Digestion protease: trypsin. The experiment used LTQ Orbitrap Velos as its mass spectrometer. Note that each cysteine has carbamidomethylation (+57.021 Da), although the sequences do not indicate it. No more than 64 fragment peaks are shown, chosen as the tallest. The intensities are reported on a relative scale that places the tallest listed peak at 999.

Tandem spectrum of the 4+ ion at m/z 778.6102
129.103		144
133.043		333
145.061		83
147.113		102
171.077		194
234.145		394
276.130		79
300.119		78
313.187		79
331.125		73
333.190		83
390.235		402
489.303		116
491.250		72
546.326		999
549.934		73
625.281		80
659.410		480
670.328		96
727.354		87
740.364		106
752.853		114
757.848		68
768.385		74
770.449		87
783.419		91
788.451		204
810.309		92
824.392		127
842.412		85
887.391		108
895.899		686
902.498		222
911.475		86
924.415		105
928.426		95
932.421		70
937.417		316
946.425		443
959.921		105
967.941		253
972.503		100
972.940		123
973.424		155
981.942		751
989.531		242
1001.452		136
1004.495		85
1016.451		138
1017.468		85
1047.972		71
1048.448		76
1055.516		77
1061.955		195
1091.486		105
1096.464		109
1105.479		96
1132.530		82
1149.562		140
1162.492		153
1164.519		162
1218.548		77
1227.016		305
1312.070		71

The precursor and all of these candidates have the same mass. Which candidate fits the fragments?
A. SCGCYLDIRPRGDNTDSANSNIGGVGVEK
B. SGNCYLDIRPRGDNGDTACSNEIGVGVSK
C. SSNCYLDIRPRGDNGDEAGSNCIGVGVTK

B
b and y ions matched to peaks: 1 for A, 21 for B and 1 for C.

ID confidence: 99%
Marked peaks: 129.10: y1-H2O, 133.04: imm C(cam), 145.06: b2, 147.11: y1, 234.15: y2, 313.19: internal GVGV, 331.13: internal SNE, 390.24: y4, 489.30: y5, 546.33: y6, 659.41: y7, 752.85: b13++, 770.45: y8-H2O, 788.45: y8, 810.31: b7, 887.39: b16-NH3++, 895.90: b16++, 902.50: y9, 937.42: b17-H2O++, 946.43: b17++, 972.50: y10-NH3, 972.94: b18-H2O++, 973.42: b18-NH3++, 981.94: b18++, 989.53: y10, 1061.96: b19++, 1096.46: b20-H2O++, 1105.48: b20++, 1132.53: y11-NH3, 1149.56: y11, 1162.49: b21++, 1227.02: b22++, 1312.07: b24++